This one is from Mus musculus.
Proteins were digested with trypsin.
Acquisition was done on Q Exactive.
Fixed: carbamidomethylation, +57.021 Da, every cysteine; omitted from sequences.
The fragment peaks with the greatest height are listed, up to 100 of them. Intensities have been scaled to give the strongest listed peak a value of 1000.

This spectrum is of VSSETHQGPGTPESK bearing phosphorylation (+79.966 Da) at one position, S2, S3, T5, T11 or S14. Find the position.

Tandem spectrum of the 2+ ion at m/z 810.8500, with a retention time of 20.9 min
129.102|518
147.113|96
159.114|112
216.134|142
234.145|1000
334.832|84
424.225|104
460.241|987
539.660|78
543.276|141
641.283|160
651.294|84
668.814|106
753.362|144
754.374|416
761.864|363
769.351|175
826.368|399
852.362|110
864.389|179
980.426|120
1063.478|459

It sits on T11: VSSETHQGPGT[Phospho]PESK. y2 at 234.145 and y4 at 460.241 will fit T11 but will not fit S14. Looking at b6 at 641.283, b7 at 769.351 and b8 at 826.368, the match is with T11, not with T5. Agreement with b6 at 641.283, b7 at 769.351 and b8 at 826.368 is found for T11 but not for S3.

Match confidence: 99%
Peak annotations: 129.102 -> y1-H2O; 147.113 -> y1; 159.114 -> a2; 216.134 -> y2-H2O; 234.145 -> y2; 460.241 -> y4; 543.276 -> y5-H3PO4; 641.283 -> b6; 668.814 -> y13-H3PO4²⁺; 754.374 -> y8-H3PO4; 761.864 -> precursor-H3PO4²⁺; 769.351 -> b7; 826.368 -> b8; 852.362 -> y8; 980.426 -> b10; 1063.478 -> b11-H3PO4